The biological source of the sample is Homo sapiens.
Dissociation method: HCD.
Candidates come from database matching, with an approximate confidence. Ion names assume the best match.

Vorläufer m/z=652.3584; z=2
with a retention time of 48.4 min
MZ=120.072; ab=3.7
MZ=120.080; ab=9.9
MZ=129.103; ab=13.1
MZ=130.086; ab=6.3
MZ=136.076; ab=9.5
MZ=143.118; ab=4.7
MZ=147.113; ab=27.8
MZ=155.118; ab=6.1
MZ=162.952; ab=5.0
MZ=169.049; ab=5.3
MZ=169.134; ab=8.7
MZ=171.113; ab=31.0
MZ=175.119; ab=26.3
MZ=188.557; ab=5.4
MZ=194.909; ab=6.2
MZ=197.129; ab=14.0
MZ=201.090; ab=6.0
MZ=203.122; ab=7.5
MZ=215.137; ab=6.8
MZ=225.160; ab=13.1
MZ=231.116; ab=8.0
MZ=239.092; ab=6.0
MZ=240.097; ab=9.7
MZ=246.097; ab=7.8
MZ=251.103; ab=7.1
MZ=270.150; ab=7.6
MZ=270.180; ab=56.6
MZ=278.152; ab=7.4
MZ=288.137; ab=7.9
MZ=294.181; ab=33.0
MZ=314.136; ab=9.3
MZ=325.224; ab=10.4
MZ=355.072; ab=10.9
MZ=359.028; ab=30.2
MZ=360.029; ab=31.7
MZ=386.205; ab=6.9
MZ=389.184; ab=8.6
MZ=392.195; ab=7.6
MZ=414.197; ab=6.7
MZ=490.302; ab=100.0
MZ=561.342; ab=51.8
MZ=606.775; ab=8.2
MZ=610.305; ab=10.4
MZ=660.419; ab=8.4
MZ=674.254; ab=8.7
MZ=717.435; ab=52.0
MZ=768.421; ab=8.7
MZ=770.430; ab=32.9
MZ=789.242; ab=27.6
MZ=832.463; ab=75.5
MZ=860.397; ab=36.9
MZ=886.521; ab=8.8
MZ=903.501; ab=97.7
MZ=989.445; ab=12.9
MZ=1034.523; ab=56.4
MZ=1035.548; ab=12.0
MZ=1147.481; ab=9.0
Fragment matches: {"120.080": "F immonium", "129.103": "y1-H2O+", "130.086": "y1-NH3+", "143.118": "a2+", "147.113": "y1+", "169.134": "PV-CO internal", "171.113": "b2+", "197.129": "PV internal", "203.122": "VM-CO internal", "231.116": "VM internal", "270.180": "b3+", "288.137": "GVM internal", "294.181": "y2+", "490.302": "y4+", "561.342": "y5+", "660.419": "y6+", "717.435": "y7+", "832.463": "y8+", "903.501": "y9+", "1034.523": "y10+"}
Peptide call: LGVMADGVAPVFK [near certain]
Theoretical neutral mass: 1302.7006 Da; Precursor error: +1.3 ppm; Intensity explained: 61%; Species: Homo sapiens; Measured neutral mass: 1302.702 Da; Residues whose order the peaks leave open: L1-G2, P10-V11